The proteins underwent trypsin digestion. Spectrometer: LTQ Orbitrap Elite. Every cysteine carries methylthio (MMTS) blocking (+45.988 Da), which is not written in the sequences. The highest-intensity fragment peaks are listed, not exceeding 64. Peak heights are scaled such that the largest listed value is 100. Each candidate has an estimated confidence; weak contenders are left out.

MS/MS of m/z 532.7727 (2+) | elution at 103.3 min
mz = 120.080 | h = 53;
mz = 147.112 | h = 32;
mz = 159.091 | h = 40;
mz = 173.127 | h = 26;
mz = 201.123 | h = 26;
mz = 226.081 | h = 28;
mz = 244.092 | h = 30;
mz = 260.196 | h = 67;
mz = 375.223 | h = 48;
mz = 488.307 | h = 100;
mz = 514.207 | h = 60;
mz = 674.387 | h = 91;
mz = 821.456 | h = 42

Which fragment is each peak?
120.080 → Imm-F
147.112 → y1
159.091 → Imm-W
226.081 → b2-18
244.092 → b2
260.196 → y2
375.223 → y3
488.307 → y4
674.387 → y5
821.456 → y6

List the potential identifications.
ENFWLDIK
Estimated probability: 99%

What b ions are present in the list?
b2.